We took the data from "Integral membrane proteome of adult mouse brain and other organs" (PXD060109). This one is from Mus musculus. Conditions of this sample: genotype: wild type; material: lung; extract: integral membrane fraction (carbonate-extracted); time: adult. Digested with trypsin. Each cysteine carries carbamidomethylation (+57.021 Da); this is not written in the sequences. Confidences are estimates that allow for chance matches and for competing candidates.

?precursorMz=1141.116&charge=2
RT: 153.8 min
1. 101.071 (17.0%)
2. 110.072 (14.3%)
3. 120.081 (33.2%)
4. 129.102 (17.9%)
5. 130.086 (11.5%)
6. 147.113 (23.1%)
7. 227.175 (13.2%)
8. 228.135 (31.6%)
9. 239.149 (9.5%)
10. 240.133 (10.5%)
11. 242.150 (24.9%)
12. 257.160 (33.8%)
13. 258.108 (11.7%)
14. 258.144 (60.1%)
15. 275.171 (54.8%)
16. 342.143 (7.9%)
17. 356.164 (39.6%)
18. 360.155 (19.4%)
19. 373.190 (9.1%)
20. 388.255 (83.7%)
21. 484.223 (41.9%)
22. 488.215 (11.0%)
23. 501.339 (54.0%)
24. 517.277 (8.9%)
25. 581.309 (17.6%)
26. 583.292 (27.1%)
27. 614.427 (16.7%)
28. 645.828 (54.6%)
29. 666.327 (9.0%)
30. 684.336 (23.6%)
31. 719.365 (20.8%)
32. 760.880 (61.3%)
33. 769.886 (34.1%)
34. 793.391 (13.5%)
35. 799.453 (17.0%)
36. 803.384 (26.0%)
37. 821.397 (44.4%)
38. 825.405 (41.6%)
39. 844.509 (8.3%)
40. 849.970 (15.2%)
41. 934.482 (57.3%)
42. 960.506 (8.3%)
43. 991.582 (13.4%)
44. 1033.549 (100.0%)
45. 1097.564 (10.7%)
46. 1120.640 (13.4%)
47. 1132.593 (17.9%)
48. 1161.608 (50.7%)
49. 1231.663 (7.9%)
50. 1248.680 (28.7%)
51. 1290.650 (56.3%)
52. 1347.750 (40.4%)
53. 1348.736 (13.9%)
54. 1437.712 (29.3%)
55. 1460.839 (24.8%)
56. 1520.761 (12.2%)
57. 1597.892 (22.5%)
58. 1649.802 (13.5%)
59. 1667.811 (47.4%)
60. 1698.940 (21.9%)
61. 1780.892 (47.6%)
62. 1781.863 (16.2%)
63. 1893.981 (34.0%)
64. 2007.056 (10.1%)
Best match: CIVQ[Ammonia-loss]VTHLVQEFTEIIIQK, fair, 65%
Interpreted peaks:
- 1033.549: b9+
- 388.255: y3+
- 760.880: b13-H2O++
- 258.144: y2-NH3+
- 934.482: b8+
- 1290.650: b11+
- 275.171: y2+
- 645.828: b11++
- 501.339: y4+
- 1161.608: b10+
- 1780.892: b15+
- 1667.811: b14+
- 821.397: b7+
- 484.223: b4+
- 825.405: b14-H2O++
- 1347.750: y11+
- 769.886: b13++
- 1893.981: b16+
- 257.160: y2-H2O+
- 120.081: F immonium
- 228.135: internal VQ
- 1437.712: b12+
- 1248.680: y10+
- 583.292: b5+
- 803.384: b7-H2O+
- 242.150: internal IQ
- 1460.839: y12+
- 684.336: b6+
- 147.113: y1+
- 1597.892: y13+
- 1698.940: y14+
- 719.365: b12++
- 129.102: y1-H2O+
- 1132.593: prec-NH3++
- 581.309: b10++
- 799.453: y13++
- 101.071: Q immonium
- 614.427: y5+
- 849.970: y14++
- 110.072: H immonium
- 1649.802: b14-H2O+
- 991.582: y8+
- 227.175: internal II
- 1520.761: b13-H2O+
- 258.108: internal QE
- 130.086: y1-NH3+
- 2007.056: b17+
- 373.190: b3+
- 666.327: b6-H2O+
- 517.277: b9++
- 844.509: y7+
- 1231.663: y10-NH3+